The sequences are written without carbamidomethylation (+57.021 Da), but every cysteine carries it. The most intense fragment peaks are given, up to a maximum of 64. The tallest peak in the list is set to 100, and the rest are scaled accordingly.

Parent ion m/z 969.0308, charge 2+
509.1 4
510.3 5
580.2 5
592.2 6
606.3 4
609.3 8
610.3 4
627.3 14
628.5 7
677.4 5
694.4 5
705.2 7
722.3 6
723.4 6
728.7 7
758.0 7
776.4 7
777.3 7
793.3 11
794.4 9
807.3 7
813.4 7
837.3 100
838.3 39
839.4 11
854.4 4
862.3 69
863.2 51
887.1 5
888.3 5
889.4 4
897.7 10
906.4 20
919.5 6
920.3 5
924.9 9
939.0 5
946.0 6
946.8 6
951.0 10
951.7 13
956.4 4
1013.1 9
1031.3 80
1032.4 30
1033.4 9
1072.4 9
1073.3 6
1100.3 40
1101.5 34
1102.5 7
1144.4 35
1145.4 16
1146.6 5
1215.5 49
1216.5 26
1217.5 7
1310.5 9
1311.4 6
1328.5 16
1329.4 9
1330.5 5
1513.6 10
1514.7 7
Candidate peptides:
1) VNPLGGAIALGHPLGCTGAR[Label:13C(6)] (confident, 99%)
Modifications: a heavy SILAC label on R20
Formula: C77[13C]6H139N27O24S
Monoisotopic mass: 1936.0408 Da
Mass error: +3.2 ppm
Bonds covered: 10 of 19
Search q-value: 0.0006
Precursor neutral mass: 1936.047 Da
Labelled peaks:
510.3: a6
592.2: b7-17
627.3: y6
694.4: a8
705.2: b8-17
728.7: y15(2+)
776.4: b9-17
793.3: b9
837.3: y8
838.3: y8+i
862.3: y18(2+)
906.4: b10
919.5: y19(2+)
956.4: y9-18
1031.3: y10
1032.4: y10+i
1100.3: b12
1101.5: b12+i
1144.4: y11
1145.4: y11+i
1215.5: y12
1216.5: y12+i
1310.5: b14 or y13-18
1328.5: y13
1329.4: y13+i
1513.6: y16
1514.7: y16+i

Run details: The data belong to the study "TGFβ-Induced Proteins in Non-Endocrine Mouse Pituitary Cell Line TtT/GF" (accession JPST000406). Species: Mus musculus. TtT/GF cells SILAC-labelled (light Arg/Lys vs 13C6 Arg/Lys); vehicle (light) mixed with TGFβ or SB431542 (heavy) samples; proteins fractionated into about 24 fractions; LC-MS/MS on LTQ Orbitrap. Conditions of this sample: strain: TtT/GF; material: cultured cells; silac mix: vehicle (light) and SB431542 TGFβ receptor I inhibitor (heavy); fraction: fraction 24. The proteins had been digested by trypsin. The instrument in this experiment was LTQ Orbitrap. Low-resolution MS/MS; allow 0.5 m/z on fragment masses.